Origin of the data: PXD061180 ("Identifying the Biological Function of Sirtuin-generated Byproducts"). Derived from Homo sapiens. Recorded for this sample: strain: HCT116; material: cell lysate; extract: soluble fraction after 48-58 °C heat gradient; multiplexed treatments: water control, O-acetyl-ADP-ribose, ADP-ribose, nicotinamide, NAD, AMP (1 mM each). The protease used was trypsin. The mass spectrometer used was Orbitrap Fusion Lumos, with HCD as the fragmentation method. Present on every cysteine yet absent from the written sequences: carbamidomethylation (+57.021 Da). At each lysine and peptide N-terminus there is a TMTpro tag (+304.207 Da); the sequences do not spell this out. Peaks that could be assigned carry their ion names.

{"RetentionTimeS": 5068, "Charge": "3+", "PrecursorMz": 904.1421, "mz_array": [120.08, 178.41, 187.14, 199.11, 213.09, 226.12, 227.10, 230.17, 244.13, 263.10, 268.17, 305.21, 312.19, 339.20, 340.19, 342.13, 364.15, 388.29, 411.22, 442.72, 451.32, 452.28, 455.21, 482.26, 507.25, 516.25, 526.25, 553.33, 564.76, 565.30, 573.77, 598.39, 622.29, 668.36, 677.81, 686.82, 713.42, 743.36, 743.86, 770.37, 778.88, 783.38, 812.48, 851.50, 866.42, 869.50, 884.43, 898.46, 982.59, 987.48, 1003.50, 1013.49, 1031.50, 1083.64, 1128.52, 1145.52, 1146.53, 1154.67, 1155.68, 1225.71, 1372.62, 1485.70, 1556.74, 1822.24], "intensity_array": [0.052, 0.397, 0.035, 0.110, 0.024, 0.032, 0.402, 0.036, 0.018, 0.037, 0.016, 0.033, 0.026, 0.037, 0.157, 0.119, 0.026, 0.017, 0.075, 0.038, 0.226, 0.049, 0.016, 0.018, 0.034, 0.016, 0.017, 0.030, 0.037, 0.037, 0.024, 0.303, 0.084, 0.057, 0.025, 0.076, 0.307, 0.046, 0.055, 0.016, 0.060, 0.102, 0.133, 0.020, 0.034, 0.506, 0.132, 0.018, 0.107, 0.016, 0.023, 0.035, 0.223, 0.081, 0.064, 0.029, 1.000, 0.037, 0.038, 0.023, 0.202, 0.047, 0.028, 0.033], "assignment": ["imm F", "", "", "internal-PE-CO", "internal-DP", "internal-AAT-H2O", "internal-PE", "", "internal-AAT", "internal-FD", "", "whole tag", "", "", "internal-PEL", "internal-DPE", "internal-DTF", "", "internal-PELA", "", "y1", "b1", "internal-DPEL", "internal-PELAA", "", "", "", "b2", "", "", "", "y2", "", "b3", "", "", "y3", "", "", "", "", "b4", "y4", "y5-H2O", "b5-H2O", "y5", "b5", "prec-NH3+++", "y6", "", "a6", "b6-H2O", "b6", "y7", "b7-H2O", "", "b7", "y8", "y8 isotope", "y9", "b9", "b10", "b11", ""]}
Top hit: FTDDTFDPELAATIGVDFK
How sure: high
Modifications: only the fixed ones | Elemental formula: C112[13C]14H190N22[15N]4O39 | Calculated monoisotopic mass: 2709.4035 Da | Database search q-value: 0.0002 | Species: Homo sapiens | Order taken from the database: P8-E9